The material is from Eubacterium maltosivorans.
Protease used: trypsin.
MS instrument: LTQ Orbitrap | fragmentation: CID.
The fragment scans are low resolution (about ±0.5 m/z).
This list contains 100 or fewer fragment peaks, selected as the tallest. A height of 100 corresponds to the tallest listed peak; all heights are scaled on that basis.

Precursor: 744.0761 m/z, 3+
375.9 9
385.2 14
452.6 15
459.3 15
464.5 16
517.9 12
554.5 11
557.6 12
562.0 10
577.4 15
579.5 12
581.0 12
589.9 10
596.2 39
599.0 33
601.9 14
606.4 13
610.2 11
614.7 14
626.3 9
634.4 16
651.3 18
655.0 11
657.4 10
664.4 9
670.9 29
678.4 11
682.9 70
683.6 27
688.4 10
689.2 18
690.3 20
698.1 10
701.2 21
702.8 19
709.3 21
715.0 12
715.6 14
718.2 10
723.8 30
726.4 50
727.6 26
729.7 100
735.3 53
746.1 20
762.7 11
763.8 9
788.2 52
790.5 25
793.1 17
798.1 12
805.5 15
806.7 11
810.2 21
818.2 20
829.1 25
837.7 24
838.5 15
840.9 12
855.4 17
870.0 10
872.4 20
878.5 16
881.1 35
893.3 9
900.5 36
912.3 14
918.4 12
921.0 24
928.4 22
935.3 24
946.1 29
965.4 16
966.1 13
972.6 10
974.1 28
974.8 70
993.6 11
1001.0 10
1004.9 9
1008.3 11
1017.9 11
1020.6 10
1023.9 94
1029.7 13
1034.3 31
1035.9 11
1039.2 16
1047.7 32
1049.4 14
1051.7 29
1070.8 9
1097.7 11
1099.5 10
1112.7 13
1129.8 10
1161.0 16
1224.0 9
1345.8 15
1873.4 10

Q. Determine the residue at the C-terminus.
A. Arginine (R).

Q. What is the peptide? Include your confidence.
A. LAVGESVAEALRPIQTEYKR
Estimated probability: 99%
Could also be: none

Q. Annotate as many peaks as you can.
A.
mz,ion
459.3,y11^3+
464.5,b10^2+
517.9,y8^2+
596.2,y9^2+
599.0,b12^2+
682.9,y18^3+
688.4,y11^2+
788.2,y13^2+
837.7,y14^2+
881.1,y15^2+
974.1,y17^2+
1023.9,y18^2+
1034.3,y8